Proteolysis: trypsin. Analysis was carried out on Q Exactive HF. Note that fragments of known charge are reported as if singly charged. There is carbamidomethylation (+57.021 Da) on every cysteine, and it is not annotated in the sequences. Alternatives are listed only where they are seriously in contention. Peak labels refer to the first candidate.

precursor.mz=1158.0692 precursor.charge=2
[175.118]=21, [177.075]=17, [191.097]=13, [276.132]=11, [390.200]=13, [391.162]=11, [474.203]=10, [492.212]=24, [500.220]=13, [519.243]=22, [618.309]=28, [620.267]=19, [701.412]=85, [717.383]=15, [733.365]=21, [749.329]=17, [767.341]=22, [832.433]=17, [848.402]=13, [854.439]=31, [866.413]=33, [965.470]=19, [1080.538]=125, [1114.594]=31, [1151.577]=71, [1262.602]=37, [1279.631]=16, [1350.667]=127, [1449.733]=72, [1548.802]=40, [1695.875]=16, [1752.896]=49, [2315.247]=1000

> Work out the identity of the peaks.
1350.667: y12, 1080.538: y9, 1449.733: y13, 1151.577: y10, 1752.896: y16, 1548.802: y14, 1262.602: y11-NH3, 866.413: b9, 854.439: y7, 618.309: y5, 492.212: b5, 767.341: b8, 519.243: y4, 620.267: b7, 965.470: b10, 749.329: b8-H2O, 1695.875: y15, 1279.631: y11, 717.383: y6, 848.402: b9-H2O, 390.200: y3, 391.162: b4, 276.132: b3, 474.203: b5-H2O

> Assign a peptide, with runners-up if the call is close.
AGFDTAGFVVAQAPEHVVENEK 99%

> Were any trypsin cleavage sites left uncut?
Missed cleavages: none.

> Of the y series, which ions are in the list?
y3, y4, y5, y6, y7, y9, y10, y11, y12, y13, y14, y15 and y16.

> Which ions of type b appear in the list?
b3, b4, b5, b7, b8, b9 and b10.